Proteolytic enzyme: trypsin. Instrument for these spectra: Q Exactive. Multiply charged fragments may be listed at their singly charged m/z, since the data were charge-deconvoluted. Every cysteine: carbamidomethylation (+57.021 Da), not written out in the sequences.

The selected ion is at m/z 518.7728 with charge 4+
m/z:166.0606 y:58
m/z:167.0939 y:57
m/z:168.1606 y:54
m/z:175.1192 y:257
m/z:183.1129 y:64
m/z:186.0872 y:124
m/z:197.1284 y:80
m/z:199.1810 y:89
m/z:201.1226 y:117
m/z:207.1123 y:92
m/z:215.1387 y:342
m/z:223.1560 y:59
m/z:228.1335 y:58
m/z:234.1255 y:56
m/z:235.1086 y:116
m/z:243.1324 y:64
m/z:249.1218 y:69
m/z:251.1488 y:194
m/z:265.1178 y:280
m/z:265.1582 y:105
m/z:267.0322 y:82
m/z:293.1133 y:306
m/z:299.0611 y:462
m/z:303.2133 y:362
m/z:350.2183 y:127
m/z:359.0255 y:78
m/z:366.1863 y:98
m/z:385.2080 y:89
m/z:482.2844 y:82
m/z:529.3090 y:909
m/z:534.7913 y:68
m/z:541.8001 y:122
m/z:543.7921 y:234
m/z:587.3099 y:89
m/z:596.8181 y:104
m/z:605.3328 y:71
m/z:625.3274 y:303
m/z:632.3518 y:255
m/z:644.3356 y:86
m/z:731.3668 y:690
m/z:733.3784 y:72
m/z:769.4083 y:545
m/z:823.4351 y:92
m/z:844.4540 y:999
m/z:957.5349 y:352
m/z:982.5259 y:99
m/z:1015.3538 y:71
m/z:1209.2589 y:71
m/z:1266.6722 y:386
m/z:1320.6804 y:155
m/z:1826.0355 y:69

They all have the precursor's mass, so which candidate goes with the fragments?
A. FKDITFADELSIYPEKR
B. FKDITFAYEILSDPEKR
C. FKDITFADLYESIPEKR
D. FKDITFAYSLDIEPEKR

B, which is FKDITFAYEILSDPEKR.

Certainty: near certain
Ion assignments:
mz,ion
175.1192,y1
183.1129,internal LS-H2O
197.1284,internal IT-H2O
201.1226,internal LS
207.1123,internal AY-CO
215.1387,internal IT
235.1086,internal AY
243.1324,internal EI
249.1218,internal TF
265.1178,internal YE-CO
265.1582,y4++
293.1133,internal YE
303.2133,y2
366.1863,y6++
529.3090,y4
534.7913,y9-H2O++
543.7921,y9++
605.3328,b5
625.3274,y10++
644.3356,y5
731.3668,y6
823.4351,b7
844.4540,y7
957.5349,y8
1320.6804,y11